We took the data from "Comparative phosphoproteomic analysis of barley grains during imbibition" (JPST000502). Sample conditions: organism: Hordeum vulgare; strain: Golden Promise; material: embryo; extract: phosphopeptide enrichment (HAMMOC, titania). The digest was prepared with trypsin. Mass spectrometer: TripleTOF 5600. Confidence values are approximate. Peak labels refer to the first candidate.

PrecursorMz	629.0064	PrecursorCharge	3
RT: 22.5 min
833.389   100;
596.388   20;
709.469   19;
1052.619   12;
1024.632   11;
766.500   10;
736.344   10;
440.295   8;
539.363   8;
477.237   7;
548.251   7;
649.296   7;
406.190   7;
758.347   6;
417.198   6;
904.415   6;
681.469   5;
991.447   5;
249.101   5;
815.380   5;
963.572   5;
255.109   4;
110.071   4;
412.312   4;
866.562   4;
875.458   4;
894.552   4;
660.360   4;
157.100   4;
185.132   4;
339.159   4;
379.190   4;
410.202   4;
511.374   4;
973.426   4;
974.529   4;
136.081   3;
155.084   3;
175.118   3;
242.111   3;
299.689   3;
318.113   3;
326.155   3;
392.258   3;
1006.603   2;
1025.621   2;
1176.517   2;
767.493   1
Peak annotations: 175.118 [y(1)]; 406.190 [y(3)]; 417.198 [y(8)++]; 440.295 [b(4)]; 539.363 [b(5)]; 548.251 [y(5)]; 596.388 [b(6)]; 649.296 [y(6)]; 660.360 [b(14)-H2O++]; 681.469 [a(7)]; 709.469 [b(7)]; 736.344 [y(7)]; 766.500 [b(8)]; 815.380 [y(8)-H2O]; 833.389 [y(8)]; 894.552 [b(9)]; 904.415 [y(9)]; 963.572 [b(10)-H2O]; 991.447 [y(10)]; 1052.619 [b(11)]; 1176.517 [y(12)]
Possible peptides: {"RVALVGLGQSAPSTAAAC(cam)R": "99%"}
Mods: carbamidomethylation on C18 | Molecular formula: C78H137N27O25S | Calculated monoisotopic mass: 1884.0000 Da | Stretches of unproven order: R1-L4, A17-C18